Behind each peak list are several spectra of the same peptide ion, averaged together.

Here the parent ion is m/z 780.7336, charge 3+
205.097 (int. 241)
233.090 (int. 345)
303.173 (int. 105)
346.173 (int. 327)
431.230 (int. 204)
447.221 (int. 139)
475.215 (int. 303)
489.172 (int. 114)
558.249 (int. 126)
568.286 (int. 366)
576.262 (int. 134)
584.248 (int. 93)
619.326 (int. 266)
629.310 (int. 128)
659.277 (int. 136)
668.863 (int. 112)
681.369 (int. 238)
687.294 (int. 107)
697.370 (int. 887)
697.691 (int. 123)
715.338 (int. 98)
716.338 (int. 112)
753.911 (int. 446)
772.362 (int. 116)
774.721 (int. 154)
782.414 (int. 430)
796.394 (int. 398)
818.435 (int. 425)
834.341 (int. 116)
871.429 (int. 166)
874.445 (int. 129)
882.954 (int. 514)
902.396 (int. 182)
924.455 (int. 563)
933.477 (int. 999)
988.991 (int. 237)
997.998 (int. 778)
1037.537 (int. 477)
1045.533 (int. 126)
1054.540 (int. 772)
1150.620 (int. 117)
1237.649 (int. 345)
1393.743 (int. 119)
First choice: TMLETEELGVSILQDLHQQR - very strong, 99%
Calculated mass: 2339.1791 Da | Bonds covered: 17 of 19 | Residues whose order the peaks leave open: T1-M2, Q19-R20
Peaks accounted for:
- y2, 303.173
- y3, 431.230
- y4, 568.286
- y5, 681.369
- y6, 796.394
- y7, 924.455
- y8, 1037.537
- y9, 1150.620
- y10, 1237.649
- y10^2+, 619.326
- y11^2+, 668.863
- y12, 1393.743
- y12^2+, 697.370
- y13^2+, 753.911
- y14^2+, 818.435
- y15^2+, 882.954
- y16^2+, 933.477
- y17^2+, 997.998
- y18^2+, 1054.540
- b2, 233.090
- b3, 346.173
- b4, 475.215
- b5, 576.262
- b7, 834.341
- y15-17^2+, 874.445
- y17-18^2+, 988.991
- y18-18^2+, 1045.533
- b5-18, 558.249
- b6-18, 687.294
- a2, 205.097
- a4, 447.221
- precursor-18^3+, 774.721
- internal ETEE, 489.172

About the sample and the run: The sample under study is from Zea mays. Fragmentation mode: CID.